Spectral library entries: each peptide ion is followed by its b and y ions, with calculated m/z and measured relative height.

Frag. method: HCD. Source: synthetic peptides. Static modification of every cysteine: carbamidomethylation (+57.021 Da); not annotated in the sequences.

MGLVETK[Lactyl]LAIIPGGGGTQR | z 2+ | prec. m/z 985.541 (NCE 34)
175.119:314 (y1)
189.069:53 (b2)
302.153:207 (b3)
303.178:31 (y2)
401.222:36 (b4)
729.364:1000 (y8)
831.428:51 (b7)
842.448:495 (y9)
955.532:344 (y10)
1015.549:81 (b9)
1026.569:615 (y11)
1139.653:418 (y12)
1339.769:170 (y13)
1440.817:151 (y14)
1569.859:177 (y15)

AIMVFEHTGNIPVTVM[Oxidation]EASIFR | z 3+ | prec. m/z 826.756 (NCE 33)
175.119:54 (y1)
185.128:26 (b2)
316.169:12 (b3)
322.187:44 (y2)
562.306:188 (b5)
584.805:13 (y10(2+))
607.305:17 (b11(2+))
705.366:119 (b13(2+))
746.895:19 (y13(2+))
755.890:73 (b14(2+))
805.424:50 (b15(2+))
894.459:14 (y16(2+))
968.487:26 (y8)
1069.535:42 (y9)
1168.603:41 (y10)
1310.656:24 (b12)
1409.725:1000 (b13)
1492.783:46 (y13)
1510.772:191 (b14)

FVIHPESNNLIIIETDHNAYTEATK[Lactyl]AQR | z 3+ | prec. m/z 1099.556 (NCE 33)
175.119:537 (y1)
247.144:758 (b2)
303.178:69 (y2)
360.228:86 (b3)
374.215:255 (y3)
438.233:87 (y7(2+))
497.287:782 (b4)
519.754:195 (b9(2+))
574.331:185 (y4)
576.296:213 (b10(2+))
675.378:138 (y5)
723.382:107 (b6)
731.358:368 (y12(2+))
746.416:450 (y6)
839.395:187 (y14(2+))
875.458:294 (y7)
960.458:125 (y16(2+))
976.506:739 (y8)
1017.000:129 (y17(2+))
1038.500:475 (b9)
1044.031:73 (b18(2+))
1073.542:103 (y18(2+))
1079.550:84 (b19(2+))
1139.569:761 (y9)
1151.584:525 (b10)
1210.606:779 (y10)
1211.605:545 (b21(2+))
1264.668:420 (b11)
1287.643:86 (y22(2+))
1324.649:1000 (y11)
1377.753:263 (b12)
1400.691:653 (y24(2+))
1461.708:746 (y12)
1490.837:70 (b13)
1576.735:313 (y13)
1677.783:403 (y14)
1806.825:372 (y15)
1835.954:149 (b16)
1919.909:248 (y16)

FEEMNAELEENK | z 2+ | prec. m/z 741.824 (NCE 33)
147.113:500 (y1)
261.156:452 (y2)
277.118:1000 (b2)
390.198:183 (y3)
406.161:483 (b3)
519.241:240 (y4)
632.325:353 (y5)
761.368:366 (y6)
832.405:226 (y7)
946.448:415 (y8)
1077.488:382 (y9)
1206.531:383 (y10)

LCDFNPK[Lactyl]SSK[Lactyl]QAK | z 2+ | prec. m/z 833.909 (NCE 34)
147.113:72 (y1)
218.150:100 (y2)
274.122:12 (b2)
346.208:66 (y3)
389.149:8 (b3)
509.282:144 (y8(2+))
546.325:84 (y4)
633.357:134 (y5)
720.389:332 (y6)
920.505:84 (y7)
1017.557:1000 (y8)
1131.600:194 (y9)
1278.669:60 (y10)
1393.696:114 (y11)

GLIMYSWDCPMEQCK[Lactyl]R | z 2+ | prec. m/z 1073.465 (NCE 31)
171.113:205 (b2)
175.119:408 (y1)
284.197:1000 (b3)
375.235:167 (y2)
578.301:124 (b5)
648.263:63 (y9(2+))
665.333:95 (b6)
851.412:23 (b7)
1020.460:36 (y7)
1180.491:17 (y8)
1295.518:477 (y9)
1354.563:230 (b11)
1483.605:8 (b12)

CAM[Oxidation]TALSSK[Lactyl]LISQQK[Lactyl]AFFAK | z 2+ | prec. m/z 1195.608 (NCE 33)
147.113:344 (y1)
365.218:516 (y3)
512.287:365 (y4)
583.324:286 (y5)
783.440:532 (y6)
1126.589:1000 (y9)
1239.673:536 (y10)
1726.937:553 (y14)

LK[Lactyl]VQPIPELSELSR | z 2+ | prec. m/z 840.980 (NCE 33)
175.119:85 (y1)
262.151:19 (y2)
314.207:604 (b2)
375.235:30 (y3)
413.276:202 (b3)
465.748:59 (y8(2+))
504.278:7 (y4)
541.334:37 (b4)
591.310:34 (y5)
638.387:14 (b5)
704.394:70 (y6)
751.471:22 (b6)
930.489:457 (y8)
1043.573:38 (y9)
1140.626:1000 (y10)
1268.684:179 (y11)
1367.753:396 (y12)

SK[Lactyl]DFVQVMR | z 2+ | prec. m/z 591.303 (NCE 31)
175.119:207 (y1)
288.155:338 (b2)
306.159:137 (y2)
316.681:2 (y5(2+))
390.215:15 (y6(2+))
403.182:317 (b3)
405.228:127 (y3)
504.247:5 (b8(2+))
533.286:245 (y4)
547.787:52 (y8(2+))
550.251:31 (b4)
632.355:212 (y5)
649.319:26 (b5)
777.378:6 (b6)
779.423:350 (y6)
876.446:25 (b7)
894.450:1000 (y7)
1094.566:7 (y8)

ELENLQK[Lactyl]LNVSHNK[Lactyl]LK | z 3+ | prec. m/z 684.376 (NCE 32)
147.113:478 (y1)
243.134:650 (b2)
260.197:229 (y2)
372.177:107 (b3)
399.727:76 (y6(2+))
449.261:73 (y7(2+))
460.313:77 (y3)
464.243:48 (b7(2+))
506.283:257 (y8(2+))
562.825:565 (y9(2+))
574.356:349 (y4)
577.806:11 (b9(2+))
599.304:163 (b5)
662.883:1000 (y10(2+))
711.415:309 (y5)
726.912:495 (y11(2+))
783.454:378 (y12(2+))
796.407:173 (b13(2+))
798.447:823 (y6)
840.476:434 (y13(2+))
897.515:398 (y7)
904.997:214 (y14(2+))
927.478:37 (b7)
961.539:49 (y15(2+))
1011.558:620 (y8)
1124.642:474 (y9)
1253.674:8 (b10)
1324.758:192 (y10)
1452.817:9 (y11)